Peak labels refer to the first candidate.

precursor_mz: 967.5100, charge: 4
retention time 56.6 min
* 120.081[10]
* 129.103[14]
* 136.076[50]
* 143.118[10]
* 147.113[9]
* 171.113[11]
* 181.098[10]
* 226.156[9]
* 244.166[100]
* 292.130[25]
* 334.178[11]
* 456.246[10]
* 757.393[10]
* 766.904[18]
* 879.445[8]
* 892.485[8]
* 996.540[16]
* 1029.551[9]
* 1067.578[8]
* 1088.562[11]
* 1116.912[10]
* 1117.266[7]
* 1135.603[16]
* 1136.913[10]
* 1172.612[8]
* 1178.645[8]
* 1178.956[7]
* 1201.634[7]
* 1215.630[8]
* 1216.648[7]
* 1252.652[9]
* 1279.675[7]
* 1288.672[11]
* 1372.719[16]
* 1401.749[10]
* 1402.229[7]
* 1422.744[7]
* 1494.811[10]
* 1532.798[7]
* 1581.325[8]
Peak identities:
244.166	y2
136.076	immonium Y
292.130	YQ internal
996.540	y27+++
1135.603	y31+++
129.103	y1-H2O
171.113	b2
334.178	b3
456.246	y4
120.081	immonium F
143.118	a2
757.393	y7
226.156	y2-H2O
147.113	y1
1029.551	y28+++
879.445	b8
1172.612	y11
1067.578	y29+++
Assignment: GLYQGFNVSVQGIIIYRAAYFGIYDTAKGMLPDPK at M+1
Match probability: 0.85
Runners-up: other (prob. 0.15)
Modified residues: none; Formula: C181H273N43O49S; Intensity explained: 62%; Protein match: ADP/ATP translocase 2 (SLC25A5, P05141); Precursor neutral mass: 3866.011 Da (M+1 peak); Order not fixed by the main ion series: G1-L2, G5-F6, S9-Y24, D25-K28, G29-L31, P32-D33

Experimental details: Source organism: Homo sapiens. Protein digestion was performed with trypsin. Precursor fragmentation: HCD.